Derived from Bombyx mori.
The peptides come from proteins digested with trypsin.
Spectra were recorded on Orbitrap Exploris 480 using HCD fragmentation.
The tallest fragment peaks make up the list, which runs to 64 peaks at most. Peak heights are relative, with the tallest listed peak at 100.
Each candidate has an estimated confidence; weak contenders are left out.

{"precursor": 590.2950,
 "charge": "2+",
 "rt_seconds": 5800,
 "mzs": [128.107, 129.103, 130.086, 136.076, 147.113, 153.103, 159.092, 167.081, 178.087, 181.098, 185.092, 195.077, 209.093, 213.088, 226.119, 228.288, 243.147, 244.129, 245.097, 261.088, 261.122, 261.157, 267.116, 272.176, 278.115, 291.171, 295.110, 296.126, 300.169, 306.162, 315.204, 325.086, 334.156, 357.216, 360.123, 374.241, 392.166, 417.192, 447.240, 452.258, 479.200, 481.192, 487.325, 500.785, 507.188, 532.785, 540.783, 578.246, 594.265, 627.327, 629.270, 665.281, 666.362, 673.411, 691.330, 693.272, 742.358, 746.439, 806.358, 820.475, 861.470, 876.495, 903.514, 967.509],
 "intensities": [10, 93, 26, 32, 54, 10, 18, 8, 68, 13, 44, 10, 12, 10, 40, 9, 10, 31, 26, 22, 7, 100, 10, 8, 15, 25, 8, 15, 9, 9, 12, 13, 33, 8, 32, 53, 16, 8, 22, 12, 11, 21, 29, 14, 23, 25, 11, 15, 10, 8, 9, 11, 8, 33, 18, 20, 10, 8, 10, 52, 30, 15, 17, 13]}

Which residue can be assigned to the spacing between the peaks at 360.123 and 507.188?
They sit 147.065 apart, and that matches phenylalanine (F) (residue mass 147.068).

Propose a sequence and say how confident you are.
  DPM[+15.9949]FWIINK	0.90

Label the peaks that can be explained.
129.103: y1-18 | 130.086: y1-17 | 147.113: y1 | 159.092: imm(W) | 185.092: a2 | 195.077: b2-18 | 213.088: b2 | 243.147: y2-18 | 244.129: y2-17 | 245.097: int PM[+15.9949] | 261.157: y2 | 267.116: int M[+15.9949]F-28 | 272.176: int WI-28 | 295.110: int M[+15.9949]F | 296.126: b3-64 | 300.169: int WI | 306.162: int FW-28 | 334.156: int FW | 357.216: y3-17 | 360.123: b3 | 374.241: y3 | 392.166: int PM[+15.9949]F | 447.240: int FWI | 479.200: a4 | 481.192: int M[+15.9949]FW | 487.325: y4 | 500.785: y8-64^2+ | 507.188: b4 | 532.785: y8^2+ | 578.246: int PM[+15.9949]FW | 629.270: b5-64 | 665.281: a5 | 673.411: y5 | 691.330: int PM[+15.9949]FWI | 693.272: b5 | 742.358: b6-64 | 806.358: b6 | 820.475: y6 | 903.514: y7-64 | 967.509: y7

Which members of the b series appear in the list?
b2, b3, b4, b5 and b6.